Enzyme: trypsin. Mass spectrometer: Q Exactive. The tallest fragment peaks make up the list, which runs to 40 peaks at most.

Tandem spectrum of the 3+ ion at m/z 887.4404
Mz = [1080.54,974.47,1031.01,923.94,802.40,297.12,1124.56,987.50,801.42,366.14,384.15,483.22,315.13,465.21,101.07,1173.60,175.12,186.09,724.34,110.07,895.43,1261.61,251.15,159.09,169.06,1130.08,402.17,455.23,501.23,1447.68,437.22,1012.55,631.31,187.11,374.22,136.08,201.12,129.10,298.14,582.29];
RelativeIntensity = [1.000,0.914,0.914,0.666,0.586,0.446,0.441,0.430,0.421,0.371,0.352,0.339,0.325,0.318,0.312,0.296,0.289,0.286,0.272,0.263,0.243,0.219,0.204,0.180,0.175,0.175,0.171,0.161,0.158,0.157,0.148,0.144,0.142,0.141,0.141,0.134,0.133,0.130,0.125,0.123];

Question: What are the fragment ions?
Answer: 175.12: y1, 374.22: y3, 801.42: y8, 987.50: y9, 1124.56: y10, 1261.61: y11, 631.31: y11 2+, 1447.68: y13, 724.34: y13 2+, 802.40: y15 2+, 895.43: y16 2+, 923.94: y17 2+, 974.47: y18 2+, 1031.01: y19 2+, 1080.54: y20 2+, 1130.08: y21 2+, 1173.60: y22 2+, 315.13: b3, 402.17: b4, 501.23: b5, 169.06: b2-H2O, 297.12: b3-H2O, 384.15: b4-H2O, 483.22: b5-H2O, 582.29: b6-H2O, 186.09: internal-GQ, 187.11: internal-SV, 101.07: imm. Q, 110.07: imm. H, 159.09: imm. W

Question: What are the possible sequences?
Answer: EGQSVVLTGWGVGEHHWGGLAEQAR
Posterior probability: 99%

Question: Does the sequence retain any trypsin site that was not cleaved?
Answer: Count: 0.

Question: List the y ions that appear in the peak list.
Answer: y1, y3, y8, y9, y10, y11, y13, y15, y16, y17, y18, y19, y20, y21 and y22.

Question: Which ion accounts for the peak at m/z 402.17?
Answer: The ion b4 gives the peak at m/z 402.17; it corresponds to the first 4 residues (EGQS), charge 1+.